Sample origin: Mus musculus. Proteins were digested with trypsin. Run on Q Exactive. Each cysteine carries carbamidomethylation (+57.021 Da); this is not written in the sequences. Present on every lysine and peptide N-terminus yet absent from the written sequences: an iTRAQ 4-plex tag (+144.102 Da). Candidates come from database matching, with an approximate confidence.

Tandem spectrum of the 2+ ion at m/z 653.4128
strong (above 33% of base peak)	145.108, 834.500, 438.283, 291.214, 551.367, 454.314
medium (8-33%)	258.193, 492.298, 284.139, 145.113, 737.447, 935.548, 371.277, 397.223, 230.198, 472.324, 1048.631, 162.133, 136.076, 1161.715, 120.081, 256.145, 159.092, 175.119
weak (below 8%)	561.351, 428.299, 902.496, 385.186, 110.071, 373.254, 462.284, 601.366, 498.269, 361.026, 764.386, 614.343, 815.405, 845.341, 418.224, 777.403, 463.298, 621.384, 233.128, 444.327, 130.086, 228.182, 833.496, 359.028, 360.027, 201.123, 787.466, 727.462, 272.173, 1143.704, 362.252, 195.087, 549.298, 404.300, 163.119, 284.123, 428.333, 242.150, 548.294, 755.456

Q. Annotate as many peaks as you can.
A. 291.214 y1 +K; 438.283 y2 +F; 551.367 y3 +L; 737.447 y4 +W; 834.500 y5 +P; 935.548 y6 +T; 1048.631 y7 +L; 258.193 b1 +I; 371.277 b2 +L; 472.324 b3 +T; 755.456 b5 +PW; 454.314 b3-18; 230.198 a1; 444.327 a3; 727.462 a5; 256.145 int PW-28; 284.139 int PW; 385.186 int TPW; 397.223 int PWL; 498.269 int LTPW; 120.081 immonium F; 159.092 immonium W; 145.108 whole tag

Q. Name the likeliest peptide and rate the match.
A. ILTPWLFK (99%)

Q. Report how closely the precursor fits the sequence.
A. Taking 653.4123 as the calculated m/z, the error equals +0.8 ppm.

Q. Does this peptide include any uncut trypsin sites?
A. None were missed.

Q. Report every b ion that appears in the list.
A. b1, b2, b3 and b5.

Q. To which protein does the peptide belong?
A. Ral GTPase-activating protein subunit alpha-1 (Ralgapa1, Q6GYP7), residues 1125 to 1132.